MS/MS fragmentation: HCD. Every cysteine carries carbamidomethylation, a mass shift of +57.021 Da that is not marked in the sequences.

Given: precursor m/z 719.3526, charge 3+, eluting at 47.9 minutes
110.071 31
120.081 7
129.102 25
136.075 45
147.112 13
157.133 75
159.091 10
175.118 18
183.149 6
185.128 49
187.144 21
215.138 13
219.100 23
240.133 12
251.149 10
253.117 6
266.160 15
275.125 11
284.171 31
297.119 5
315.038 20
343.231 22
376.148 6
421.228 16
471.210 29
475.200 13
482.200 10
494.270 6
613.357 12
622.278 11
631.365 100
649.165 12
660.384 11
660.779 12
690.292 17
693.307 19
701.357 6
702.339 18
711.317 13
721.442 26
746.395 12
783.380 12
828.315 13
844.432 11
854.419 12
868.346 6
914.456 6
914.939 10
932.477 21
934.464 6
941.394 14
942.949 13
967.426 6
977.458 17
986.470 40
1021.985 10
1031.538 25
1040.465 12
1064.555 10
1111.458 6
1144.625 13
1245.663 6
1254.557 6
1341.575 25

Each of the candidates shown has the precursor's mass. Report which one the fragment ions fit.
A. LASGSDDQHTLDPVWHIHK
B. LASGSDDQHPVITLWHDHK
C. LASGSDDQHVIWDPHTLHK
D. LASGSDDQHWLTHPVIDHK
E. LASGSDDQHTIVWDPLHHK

The answer is LASGSDDQHTIVWDPLHHK, option E. The b and y ions that match come to 10 for A, 8 for B, 8 for C, 8 for D and 13 for E.

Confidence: 99%
Matched peaks:
immonium H: 110.071
y1-18: 129.102
y1: 147.112
a2: 157.133
immonium W: 159.091
b2: 185.128
internal TI-28: 187.144
internal TI: 215.138
internal LH: 251.149
y2-18: 266.160
internal HH: 275.125
y2: 284.171
y3: 421.228
internal DQHT: 482.200
y5: 631.365
y6: 746.395
y7: 932.477
y16^2: 942.949
y17-18^2: 977.458
y17^2: 986.470
y18^2: 1021.985
y8: 1031.538
y9: 1144.625
y10: 1245.663